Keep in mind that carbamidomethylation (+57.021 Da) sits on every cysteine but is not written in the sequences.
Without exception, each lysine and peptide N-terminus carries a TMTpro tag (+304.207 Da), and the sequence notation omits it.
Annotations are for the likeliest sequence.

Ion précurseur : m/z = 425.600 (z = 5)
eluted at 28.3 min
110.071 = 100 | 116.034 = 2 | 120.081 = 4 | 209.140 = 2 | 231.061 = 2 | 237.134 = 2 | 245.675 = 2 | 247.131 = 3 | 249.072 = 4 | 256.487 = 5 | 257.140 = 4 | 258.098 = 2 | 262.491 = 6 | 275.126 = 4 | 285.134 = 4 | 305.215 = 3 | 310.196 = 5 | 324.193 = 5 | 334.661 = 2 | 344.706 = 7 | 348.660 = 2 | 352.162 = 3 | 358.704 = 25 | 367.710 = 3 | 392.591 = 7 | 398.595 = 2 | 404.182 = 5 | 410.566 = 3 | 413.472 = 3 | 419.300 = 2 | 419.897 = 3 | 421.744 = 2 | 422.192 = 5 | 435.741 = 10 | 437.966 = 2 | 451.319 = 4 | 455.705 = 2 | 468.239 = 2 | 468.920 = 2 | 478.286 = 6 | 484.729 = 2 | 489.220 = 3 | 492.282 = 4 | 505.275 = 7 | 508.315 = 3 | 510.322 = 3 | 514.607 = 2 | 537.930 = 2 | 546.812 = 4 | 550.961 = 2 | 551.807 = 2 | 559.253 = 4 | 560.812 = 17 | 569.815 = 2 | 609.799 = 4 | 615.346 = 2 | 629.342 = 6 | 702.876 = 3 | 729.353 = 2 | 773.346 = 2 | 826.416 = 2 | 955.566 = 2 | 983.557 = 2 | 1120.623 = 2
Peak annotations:
  249.072 y2 +DD
  324.193 b3²⁺ +RGE
  484.729 b6²⁺ +S(ph)PG
  609.799 b8²⁺ +LH
  116.034 y1-H2O
  231.061 y2-H2O
  358.704 b4-H3PO4²⁺
  435.741 b6-H3PO4²⁺
  983.557 b7-H3PO4
  492.282 b7-H3PO4²⁺
  1120.623 b8-H3PO4
  560.812 b8-H3PO4²⁺
  629.342 b9-H3PO4²⁺
  702.876 b10-H3PO4²⁺
  422.192 p-NH3⁵⁺
  209.140 internal HV-CO
  237.134 internal HV
  247.131 internal HH-CO
  257.140 internal HF-CO
  275.126 internal HH
  285.134 internal HF
  352.162 internal HVD
  489.220 internal HHVD
  559.253 internal HHFH
  110.071 imm(H)
  120.081 imm(F)
  305.215 whole tag
Candidate sequences:
#1 RGES(ph)PGLHHFHHVDD (99%)
Modifications: phosphorylation on S4 | Share of listed intensity explained: 67% | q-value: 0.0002 | Organism: Homo sapiens | Measured neutral mass: 2122.964 Da

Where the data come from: The sample was taken from Homo sapiens. The study asks how 3D spheroid culture, which mimics malignant peritoneal effusion, changes the proteome and phosphoproteome of high grade endometrial carcinoma cells, and whether the kinase MAPK14 (p38a) is needed for these changes. Wild type and MAPK14 knockout HEC-50B cells were grown as 2D monolayers or 3D spheroids for 12 days in biological triplicate, then TMTpro 16plex labelled and pooled. These runs are the phosphopeptide-enriched fractions of the pooled plex. Proteins were proteolysed with trypsin. Fragmentation by HCD; spectra measured on Orbitrap Exploris 480.